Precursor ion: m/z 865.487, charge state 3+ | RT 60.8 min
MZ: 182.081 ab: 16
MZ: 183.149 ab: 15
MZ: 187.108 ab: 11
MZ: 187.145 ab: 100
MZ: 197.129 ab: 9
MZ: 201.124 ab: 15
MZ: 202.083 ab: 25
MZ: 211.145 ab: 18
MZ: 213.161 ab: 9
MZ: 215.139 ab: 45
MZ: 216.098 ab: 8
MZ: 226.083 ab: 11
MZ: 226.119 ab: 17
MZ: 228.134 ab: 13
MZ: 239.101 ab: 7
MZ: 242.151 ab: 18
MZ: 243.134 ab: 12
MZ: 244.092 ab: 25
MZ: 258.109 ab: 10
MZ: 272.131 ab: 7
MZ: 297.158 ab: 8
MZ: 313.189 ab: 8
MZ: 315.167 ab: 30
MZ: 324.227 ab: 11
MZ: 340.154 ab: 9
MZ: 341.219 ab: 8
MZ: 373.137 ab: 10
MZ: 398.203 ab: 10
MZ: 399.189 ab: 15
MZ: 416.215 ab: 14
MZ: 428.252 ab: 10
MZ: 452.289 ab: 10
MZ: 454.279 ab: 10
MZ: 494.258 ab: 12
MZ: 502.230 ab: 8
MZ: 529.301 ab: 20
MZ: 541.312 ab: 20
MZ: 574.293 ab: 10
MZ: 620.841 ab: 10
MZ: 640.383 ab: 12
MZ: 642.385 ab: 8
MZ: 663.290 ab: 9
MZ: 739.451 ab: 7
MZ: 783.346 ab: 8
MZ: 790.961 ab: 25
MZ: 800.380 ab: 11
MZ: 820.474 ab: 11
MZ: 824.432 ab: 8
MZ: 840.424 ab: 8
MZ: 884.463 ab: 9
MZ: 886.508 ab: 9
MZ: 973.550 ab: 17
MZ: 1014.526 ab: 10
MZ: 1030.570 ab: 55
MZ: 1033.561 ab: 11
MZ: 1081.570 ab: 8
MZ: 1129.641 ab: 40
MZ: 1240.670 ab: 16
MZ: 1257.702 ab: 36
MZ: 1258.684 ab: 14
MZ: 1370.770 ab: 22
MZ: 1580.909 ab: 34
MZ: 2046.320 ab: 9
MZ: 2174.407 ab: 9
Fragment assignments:
454.279 y(3)
541.312 y(4)
640.383 y(5)
739.451 y(6)
886.508 y(7)
973.550 y(8)
1030.570 y(9)
1129.641 y(10)
1257.702 y(11)
1370.770 y(12)
1580.909 y(14)
790.961 y(14)²⁺
1033.561 y(18)²⁺
215.139 b(2)
416.215 b(4)
529.301 b(5)
642.385 b(6)
1014.526 b(9)
1240.670 y(11)-NH3
620.841 y(11)-NH3²⁺
197.129 b(2)-H2O
398.203 b(4)-H2O
399.189 b(4)-NH3
187.145 a(2)
183.149 int PI-CO
187.108 int VS
201.124 int IS
202.083 int SN
211.145 int PI
216.098 int EN-CO
226.083 int EN-H2O
228.134 int NL
242.151 int IQ
243.134 int LE
244.092 int EN
297.158 int ISN-H2O
315.167 int ISN
324.227 int PII
341.219 int NLL
373.137 int ENE
428.252 int ISNL
452.289 int PIIQ
Rank 1: TISNLLENEPIIQVGSFVVSH[Carbamidomethyl]LK - fair, 70%; or none of these - speculative, 30%
Observed mass: 2593.439 Da

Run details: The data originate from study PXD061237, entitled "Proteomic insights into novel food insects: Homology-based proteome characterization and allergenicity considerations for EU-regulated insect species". Sample conditions: material: dried whole insect powder. The peptides come from proteins digested with trypsin. Mass spectrometer used: Q Exactive HF.